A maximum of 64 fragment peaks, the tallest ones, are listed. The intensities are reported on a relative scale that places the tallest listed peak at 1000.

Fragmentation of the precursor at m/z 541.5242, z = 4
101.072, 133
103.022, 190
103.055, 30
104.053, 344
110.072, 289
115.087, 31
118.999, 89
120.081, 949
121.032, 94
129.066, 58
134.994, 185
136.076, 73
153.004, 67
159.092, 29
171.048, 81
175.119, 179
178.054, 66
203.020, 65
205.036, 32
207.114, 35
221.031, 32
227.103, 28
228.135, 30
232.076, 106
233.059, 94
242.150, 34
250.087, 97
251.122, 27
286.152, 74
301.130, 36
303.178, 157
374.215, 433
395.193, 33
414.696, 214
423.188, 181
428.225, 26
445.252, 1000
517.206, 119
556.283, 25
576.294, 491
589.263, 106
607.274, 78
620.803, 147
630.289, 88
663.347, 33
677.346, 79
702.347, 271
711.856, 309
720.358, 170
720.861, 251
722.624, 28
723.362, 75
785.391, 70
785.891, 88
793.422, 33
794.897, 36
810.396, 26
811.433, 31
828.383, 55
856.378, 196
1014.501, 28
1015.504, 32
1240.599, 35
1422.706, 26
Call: TDYHILRDPELSFMAAQR (high, 99%)
Modified residues: none; Molecular formula: C95H147N27O29S; Precursor mass error: +4.5 ppm; Stretches of unproven order: T1-H4, L6-D8
Fragment assignments: {"101.072": "imm(Q)", "104.053": "imm(M)", "110.072": "imm(H)", "120.081": "imm(F)", "136.076": "imm(Y)", "175.119": "y1", "227.103": "internal PE", "286.152": "y2-NH3", "301.130": "internal YH", "303.178": "y2", "374.215": "y3", "428.225": "y4-NH3", "445.252": "y4", "517.206": "b4", "556.283": "b9^2", "576.294": "y5", "620.803": "b10^2", "630.289": "b5", "677.346": "b11^2", "702.347": "y12-NH3^2", "711.856": "b12-H2O^2", "720.861": "b12^2", "723.362": "y6", "785.391": "b13-H2O^2", "785.891": "b13-H2O^2 isotope", "810.396": "y7", "1014.501": "b8", "1015.504": "b8 isotope", "1240.599": "b10", "1422.706": "b12-H2O"}

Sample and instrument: The sample was prepared from Homo sapiens. Experimental condition: strain: U2OS; material: cells; method: Q Exactive HF. Digestion protease: trypsin. MS2 fragmentation method: HCD.